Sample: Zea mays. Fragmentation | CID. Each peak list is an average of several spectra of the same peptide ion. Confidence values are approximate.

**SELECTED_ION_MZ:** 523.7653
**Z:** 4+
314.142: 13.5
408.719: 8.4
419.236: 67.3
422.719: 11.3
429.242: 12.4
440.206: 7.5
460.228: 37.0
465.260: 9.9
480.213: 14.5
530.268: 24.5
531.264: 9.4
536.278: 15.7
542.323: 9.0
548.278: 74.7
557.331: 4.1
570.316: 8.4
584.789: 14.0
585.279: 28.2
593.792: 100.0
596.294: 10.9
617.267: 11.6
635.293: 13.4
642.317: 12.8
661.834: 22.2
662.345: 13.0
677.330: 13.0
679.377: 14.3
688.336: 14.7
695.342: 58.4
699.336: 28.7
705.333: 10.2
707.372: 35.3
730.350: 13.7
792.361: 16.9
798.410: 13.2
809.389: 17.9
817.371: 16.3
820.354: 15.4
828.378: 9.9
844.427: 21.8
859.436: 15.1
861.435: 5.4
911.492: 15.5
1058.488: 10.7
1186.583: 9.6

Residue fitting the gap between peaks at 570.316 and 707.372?
Taking the difference yields 137.056, in agreement with histidine (H), residue mass 137.059.

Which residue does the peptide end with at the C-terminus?
The residue is arginine (R).

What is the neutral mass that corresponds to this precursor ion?
That works out to 2091.032 Da: (m/z − 1.00728) × 4.

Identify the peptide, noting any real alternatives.
KDNVLHHLNDPNFEMIR
P(correct): 99%

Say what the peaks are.
y3 419.24 | y4 548.28 | y5 695.34 | y6 809.39 | b5 570.32 | b6 707.37 | b7 844.43 | b7(2+) 422.72 | b9(2+) 536.28 | b10 1186.58 | b10(2+) 593.79 | b11(2+) 642.32 | b12(2+) 699.34 | y4-H2O 530.27 | y5-H2O 677.33 | y6-NH3 792.36 | b4-NH3 440.21 | b10-H2O(2+) 584.79 | b10-NH3(2+) 585.28 | b14-H2O(2+) 828.38 | a5 542.32 | a6 679.38 | internal HLND 480.21 | y4-H2O+i 531.26